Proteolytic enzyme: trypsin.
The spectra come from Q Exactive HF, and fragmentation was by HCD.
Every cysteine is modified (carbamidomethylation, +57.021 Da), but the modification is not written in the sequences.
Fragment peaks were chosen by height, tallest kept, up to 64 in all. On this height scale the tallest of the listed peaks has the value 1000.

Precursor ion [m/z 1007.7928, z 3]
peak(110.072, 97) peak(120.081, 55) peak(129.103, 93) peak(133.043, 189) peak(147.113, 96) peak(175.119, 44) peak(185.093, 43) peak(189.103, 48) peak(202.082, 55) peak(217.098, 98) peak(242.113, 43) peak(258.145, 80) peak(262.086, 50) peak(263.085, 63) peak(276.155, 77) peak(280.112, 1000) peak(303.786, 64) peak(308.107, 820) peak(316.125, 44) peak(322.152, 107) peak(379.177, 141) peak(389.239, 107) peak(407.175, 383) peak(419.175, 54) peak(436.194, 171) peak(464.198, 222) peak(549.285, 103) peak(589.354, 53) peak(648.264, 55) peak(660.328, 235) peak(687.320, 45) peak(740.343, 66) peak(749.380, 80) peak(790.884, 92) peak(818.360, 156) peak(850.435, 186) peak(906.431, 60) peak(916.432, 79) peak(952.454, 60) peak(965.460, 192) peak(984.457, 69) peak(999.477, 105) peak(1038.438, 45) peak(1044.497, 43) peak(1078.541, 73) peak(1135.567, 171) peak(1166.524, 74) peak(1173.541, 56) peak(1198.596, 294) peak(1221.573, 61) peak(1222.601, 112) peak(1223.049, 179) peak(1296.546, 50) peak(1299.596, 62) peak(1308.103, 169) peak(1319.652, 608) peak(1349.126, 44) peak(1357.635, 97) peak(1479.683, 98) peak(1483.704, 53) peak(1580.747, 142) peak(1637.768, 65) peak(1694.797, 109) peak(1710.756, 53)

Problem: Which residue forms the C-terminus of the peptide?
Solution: Lysine (K)

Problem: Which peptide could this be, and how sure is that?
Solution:
- CFVGINSNYKEETCPSGLDTCSLLEK, 99%

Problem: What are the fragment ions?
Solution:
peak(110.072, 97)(n/a) peak(120.081, 55)(immonium F) peak(129.103, 93)(y1-H2O) peak(133.043, 189)(a1) peak(147.113, 96)(y1) peak(175.119, 44)(n/a) peak(185.093, 43)(internal-PS) peak(189.103, 48)(n/a) peak(202.082, 55)(internal-NS) peak(217.098, 98)(n/a) peak(242.113, 43)(internal-PSG) peak(258.145, 80)(y2-H2O) peak(262.086, 50)(internal-TC) peak(263.085, 63)(n/a) peak(276.155, 77)(y2) peak(280.112, 1000)(a2) peak(303.786, 64)(n/a) peak(308.107, 820)(b2) peak(316.125, 44)(internal-NSN) peak(322.152, 107)(n/a) peak(379.177, 141)(a3) peak(389.239, 107)(y3) peak(407.175, 383)(b3) peak(419.175, 54)(n/a) peak(436.194, 171)(n/a) peak(464.198, 222)(b4) peak(549.285, 103)(n/a) peak(589.354, 53)(y5) peak(648.264, 55)(n/a) peak(660.328, 235)(y12²⁺) peak(687.320, 45)(n/a) peak(740.343, 66)(y13²⁺) peak(749.380, 80)(y6) peak(790.884, 92)(n/a) peak(818.360, 156)(n/a) peak(850.435, 186)(y7) peak(906.431, 60)(n/a) peak(916.432, 79)(n/a) peak(952.454, 60)(n/a) peak(965.460, 192)(y8) peak(984.457, 69)(n/a) peak(999.477, 105)(n/a) peak(1038.438, 45)(b9-NH3) peak(1044.497, 43)(n/a) peak(1078.541, 73)(y9) peak(1135.567, 171)(y10) peak(1166.524, 74)(b10-NH3) peak(1173.541, 56)(n/a) peak(1198.596, 294)(n/a) peak(1221.573, 61)(n/a) peak(1222.601, 112)(y11) peak(1223.049, 179)(y21²⁺) peak(1296.546, 50)(n/a) peak(1299.596, 62)(y23-NH3²⁺) peak(1308.103, 169)(y23²⁺) peak(1319.652, 608)(y12) peak(1349.126, 44)(y24-NH3²⁺) peak(1357.635, 97)(y24²⁺) peak(1479.683, 98)(y13) peak(1483.704, 53)(n/a) peak(1580.747, 142)(n/a) peak(1637.768, 65)(n/a) peak(1694.797, 109)(n/a) peak(1710.756, 53)(n/a)

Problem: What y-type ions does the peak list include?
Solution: y1, y2, y3, y5, y6, y7, y8, y9, y10, y11, y12, y13, y21, y23 and y24.